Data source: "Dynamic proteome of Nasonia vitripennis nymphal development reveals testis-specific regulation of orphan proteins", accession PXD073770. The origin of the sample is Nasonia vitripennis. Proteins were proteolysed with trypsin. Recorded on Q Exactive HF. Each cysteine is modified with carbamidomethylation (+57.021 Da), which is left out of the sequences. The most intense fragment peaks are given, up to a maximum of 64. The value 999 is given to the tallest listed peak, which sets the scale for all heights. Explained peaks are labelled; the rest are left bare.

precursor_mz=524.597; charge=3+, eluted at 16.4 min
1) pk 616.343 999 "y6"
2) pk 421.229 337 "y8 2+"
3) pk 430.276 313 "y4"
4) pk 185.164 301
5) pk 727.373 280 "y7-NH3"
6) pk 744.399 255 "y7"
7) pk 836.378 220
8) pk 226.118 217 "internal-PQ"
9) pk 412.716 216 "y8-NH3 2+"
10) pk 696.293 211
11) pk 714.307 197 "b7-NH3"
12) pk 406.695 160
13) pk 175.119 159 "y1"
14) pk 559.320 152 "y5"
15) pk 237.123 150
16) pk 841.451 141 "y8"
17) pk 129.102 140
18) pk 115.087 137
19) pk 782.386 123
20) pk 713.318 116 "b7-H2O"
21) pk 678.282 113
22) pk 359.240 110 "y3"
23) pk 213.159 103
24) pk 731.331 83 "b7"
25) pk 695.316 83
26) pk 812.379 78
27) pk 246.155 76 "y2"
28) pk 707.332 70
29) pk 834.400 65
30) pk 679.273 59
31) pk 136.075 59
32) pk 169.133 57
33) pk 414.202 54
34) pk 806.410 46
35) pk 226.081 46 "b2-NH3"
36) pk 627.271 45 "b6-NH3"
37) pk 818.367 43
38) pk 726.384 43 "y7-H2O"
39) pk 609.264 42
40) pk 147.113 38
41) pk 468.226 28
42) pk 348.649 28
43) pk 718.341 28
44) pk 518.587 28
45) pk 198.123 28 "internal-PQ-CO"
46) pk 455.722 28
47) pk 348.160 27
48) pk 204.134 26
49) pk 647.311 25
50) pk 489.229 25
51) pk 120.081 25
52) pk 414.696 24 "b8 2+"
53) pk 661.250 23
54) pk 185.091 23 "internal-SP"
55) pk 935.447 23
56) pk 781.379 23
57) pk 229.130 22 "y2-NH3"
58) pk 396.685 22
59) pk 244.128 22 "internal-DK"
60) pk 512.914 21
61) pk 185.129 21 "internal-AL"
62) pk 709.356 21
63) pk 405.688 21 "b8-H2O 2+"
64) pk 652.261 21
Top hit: QNDKGTSPQGEALAR (confident)
Theoretical neutral mass: 1570.7699 Da
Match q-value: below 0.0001